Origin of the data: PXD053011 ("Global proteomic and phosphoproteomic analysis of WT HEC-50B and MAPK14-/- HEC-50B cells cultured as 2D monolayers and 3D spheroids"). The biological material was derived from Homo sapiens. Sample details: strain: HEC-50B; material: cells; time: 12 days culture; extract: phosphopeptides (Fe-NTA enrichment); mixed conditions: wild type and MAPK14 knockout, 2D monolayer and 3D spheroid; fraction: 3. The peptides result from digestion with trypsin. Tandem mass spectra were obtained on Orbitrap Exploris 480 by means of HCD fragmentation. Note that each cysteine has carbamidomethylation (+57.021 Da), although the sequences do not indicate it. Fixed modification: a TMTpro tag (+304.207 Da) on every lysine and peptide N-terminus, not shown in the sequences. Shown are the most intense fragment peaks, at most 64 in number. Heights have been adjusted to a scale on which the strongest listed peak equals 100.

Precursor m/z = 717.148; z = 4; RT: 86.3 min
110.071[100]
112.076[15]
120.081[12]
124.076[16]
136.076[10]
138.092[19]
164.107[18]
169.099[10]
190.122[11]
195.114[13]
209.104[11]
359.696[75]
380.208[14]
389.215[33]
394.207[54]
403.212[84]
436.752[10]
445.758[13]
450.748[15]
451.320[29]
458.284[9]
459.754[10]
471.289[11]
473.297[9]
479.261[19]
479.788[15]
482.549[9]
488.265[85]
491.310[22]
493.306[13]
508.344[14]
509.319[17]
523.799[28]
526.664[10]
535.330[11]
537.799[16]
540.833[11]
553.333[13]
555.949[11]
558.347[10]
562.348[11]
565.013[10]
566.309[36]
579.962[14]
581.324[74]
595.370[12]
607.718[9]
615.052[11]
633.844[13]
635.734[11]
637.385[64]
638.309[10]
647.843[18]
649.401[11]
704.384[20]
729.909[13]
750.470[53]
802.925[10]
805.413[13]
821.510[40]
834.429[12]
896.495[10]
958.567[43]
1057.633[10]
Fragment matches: 110.071 imm(H), 488.265 b(6)^2, 403.212 b(4)^2, 359.696 b(3)^2, 581.324 b(2), 637.385 y(3), 394.207 b(4)-18^2, 750.470 y(4), 958.567 y(6), 821.510 y(5), 566.309 b(8)^2, 451.320 y(1), 704.384 b(10)^2, 479.261 b(6)-18^2, 647.843 b(9)^2, 537.799 b(7)^2, 479.788 y(6)^2, 450.748 b(5)-18^2, 729.909 y(11)^2, 805.413 b(4), 553.333 a(2), 120.081 imm(F), 209.104 internal HA, 562.348 y(2)-18, 896.495 y(14)^2, 459.754 b(5)^2, 136.076 imm(Y), 1057.633 y(7)
Rank 1: FEHSLGVGYLAGCLVHALGEK (near certain, 99%)
Chemical formula: C118[13C]14H207N29[15N]4O35S
Calculated monoisotopic mass: 2864.5504 Da
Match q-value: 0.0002
Precursor neutral mass: 2864.563 Da